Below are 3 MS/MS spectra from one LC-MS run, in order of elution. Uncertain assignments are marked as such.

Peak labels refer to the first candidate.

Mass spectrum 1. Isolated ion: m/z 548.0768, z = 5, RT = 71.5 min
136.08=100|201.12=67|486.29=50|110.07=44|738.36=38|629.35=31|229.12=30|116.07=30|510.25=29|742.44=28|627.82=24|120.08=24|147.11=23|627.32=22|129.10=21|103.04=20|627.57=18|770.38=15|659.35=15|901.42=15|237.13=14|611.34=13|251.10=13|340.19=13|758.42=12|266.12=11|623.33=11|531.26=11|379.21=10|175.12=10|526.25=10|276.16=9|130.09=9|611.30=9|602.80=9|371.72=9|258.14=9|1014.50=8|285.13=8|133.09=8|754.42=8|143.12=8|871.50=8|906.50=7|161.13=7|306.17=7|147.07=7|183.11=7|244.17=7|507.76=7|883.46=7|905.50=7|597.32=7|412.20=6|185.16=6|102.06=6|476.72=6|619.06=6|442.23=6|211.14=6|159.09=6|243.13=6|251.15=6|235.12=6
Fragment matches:
imm(Y): 136.08
imm(H): 110.07
b6: 738.36
b4: 510.25
y1: 147.11
y1-H2O: 129.10
b7: 901.42
b2: 266.12
b5: 623.33
b3: 379.21
y1-NH3: 130.09
imm(E): 102.06
Candidate: HQLMIDYVIPSEGKQMNLSEYLK [low, 60%]
Measured neutral mass: 2735.348 Da

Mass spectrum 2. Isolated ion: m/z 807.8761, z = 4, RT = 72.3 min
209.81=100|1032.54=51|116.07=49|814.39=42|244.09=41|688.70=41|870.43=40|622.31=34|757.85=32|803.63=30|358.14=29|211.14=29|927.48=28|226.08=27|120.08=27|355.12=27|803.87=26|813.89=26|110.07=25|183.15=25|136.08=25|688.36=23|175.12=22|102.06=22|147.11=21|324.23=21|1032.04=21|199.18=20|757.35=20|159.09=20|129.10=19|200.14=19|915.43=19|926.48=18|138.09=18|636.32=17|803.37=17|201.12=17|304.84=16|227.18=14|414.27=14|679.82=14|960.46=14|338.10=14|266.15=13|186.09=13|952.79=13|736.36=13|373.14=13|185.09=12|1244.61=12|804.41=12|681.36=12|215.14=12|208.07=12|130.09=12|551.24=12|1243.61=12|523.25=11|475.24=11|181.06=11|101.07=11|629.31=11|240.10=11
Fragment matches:
y10++: 622.31
prec-NH3++++: 803.63
prec-NH3++++ iso1: 803.87
imm(H): 110.07
imm(Y): 136.08
y1: 175.12
imm(E): 102.06
prec-H2O++++: 803.37
y11++: 679.82
y7: 960.46
y12++: 736.36
y10 iso1: 1244.61
y10: 1243.61
y3: 475.24
imm(Q): 101.07
Candidate: REELDEERLEAEEELDPSVEVQEHYR [low, 60%]
Measured neutral mass: 3227.475 Da

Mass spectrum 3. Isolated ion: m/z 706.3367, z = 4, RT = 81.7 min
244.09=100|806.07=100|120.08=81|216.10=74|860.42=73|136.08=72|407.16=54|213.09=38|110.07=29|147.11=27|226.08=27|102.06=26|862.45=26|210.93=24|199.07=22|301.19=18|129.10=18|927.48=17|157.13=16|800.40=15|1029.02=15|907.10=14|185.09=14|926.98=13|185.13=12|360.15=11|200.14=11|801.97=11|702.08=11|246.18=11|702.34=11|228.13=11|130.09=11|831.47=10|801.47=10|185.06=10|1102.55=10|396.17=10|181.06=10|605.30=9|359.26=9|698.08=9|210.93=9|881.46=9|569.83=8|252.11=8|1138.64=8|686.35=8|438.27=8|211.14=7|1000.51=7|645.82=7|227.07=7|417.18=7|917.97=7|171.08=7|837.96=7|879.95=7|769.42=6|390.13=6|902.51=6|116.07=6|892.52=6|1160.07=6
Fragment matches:
b2: 244.09
y21+++: 806.07
imm(F): 120.08
a2: 216.10
y22+++: 860.42
imm(Y): 136.08
b3: 407.16
internal-PD: 213.09
imm(H): 110.07
y1: 147.11
b2-H2O: 226.08
imm(E): 102.06
y15++: 862.45
y1-H2O: 129.10
y16++ iso1: 927.48
internal-LA-CO: 157.13
y18++: 1029.02
internal-PD-CO: 185.09
y16++: 926.98
internal-LA: 185.13
internal-PDF: 360.15
prec-NH3++++: 702.08
y2: 246.18
prec-NH3++++ iso1: 702.34
y1-NH3: 130.09
y19++: 1102.55
y3: 359.26
y10++: 569.83
y10: 1138.64
y18+++: 686.35
y17++: 1000.51
b2-NH3: 227.07
internal-PDFG: 417.18
y16-H2O++: 917.97
y13++: 769.42
b3-NH3: 390.13
y20++: 1160.07
Candidate: NEYPDFGFEGEVYHHTEVLAELVK [very high, 99%]
Elemental formula: C130H184N30O41; Theoretical neutral mass: 2821.3235 Da; Cleavages seen: 13 of 23; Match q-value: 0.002; Measured neutral mass: 2821.318 Da

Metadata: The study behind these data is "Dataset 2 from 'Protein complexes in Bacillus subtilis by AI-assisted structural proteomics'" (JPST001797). The sample material stems from Bacillus subtilis subsp. subtilis str. 168. Whole-cell crosslinking mass spectrometry maps protein-protein interactions in Bacillus subtilis. Cells were crosslinked in suspension with the cleavable crosslinker DSSO, lysed, and this dataset covers the cell debris (insoluble) proteome, digested, enriched and fractionated by strong cation exchange and peptide size exclusion chromatography. Interactions were used to validate AlphaFold-Multimer structural models. In-cell DSSO crosslinking, lysis, insoluble debris fraction, tryptic digestion, SCX enrichment/fractionation then peptide SEC; LC-MS/MS on Q Exactive HF with Ultimate 3000 UHPLC. Recorded for this sample: strain: 168; material: cell debris (insoluble fraction); treatment: in-cell crosslinking with DSSO; fraction: SCX 09. The protein sample was treated with trypsin for digestion. Acquisition was done on Q Exactive HF.